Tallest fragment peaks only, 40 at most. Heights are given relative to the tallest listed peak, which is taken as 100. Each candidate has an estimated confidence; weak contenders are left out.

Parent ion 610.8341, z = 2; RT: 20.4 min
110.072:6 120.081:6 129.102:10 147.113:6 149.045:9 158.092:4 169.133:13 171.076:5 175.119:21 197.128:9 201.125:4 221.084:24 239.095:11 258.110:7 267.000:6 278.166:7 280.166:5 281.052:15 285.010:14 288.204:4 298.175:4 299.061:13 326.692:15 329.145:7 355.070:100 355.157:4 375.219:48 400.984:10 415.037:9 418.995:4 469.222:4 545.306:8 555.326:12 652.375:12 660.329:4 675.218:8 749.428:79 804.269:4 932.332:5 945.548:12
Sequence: SSTPVPPPPSVR
ID confidence: very likely, 90%
Modified residues: none
Elemental formula: C54H89N15O17
Matched intensity: 41%
Bonds covered: 5 of 11
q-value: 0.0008
Protein match: BAG family molecular chaperone regulator 3 (BAG3, F1MIU2)
Protein positions: 286-297
Taxon: Bos taurus
Order not fixed by the main ion series: S1-T3, P4-V5, P8-V11
Assigned peaks:
* 158.092 = y1-NH3
* 175.119 = y1
* 258.110 = b3-H2O
* 280.166 = int. TPV-H2O
* 298.175 = int. TPV
* 326.692 = y6 2+
* 355.157 = b4-H2O
* 375.219 = y7 2+
* 555.326 = y5
* 652.375 = y6
* 749.428 = y7
* 945.548 = y9

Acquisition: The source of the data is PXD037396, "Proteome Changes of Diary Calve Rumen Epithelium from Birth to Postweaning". Organism of origin: Bos taurus. Conditions of this sample: strain: Holstein; material: rumen epithelium. The peptides come from proteins digested with trypsin. Acquired on Q Exactive HF with HCD.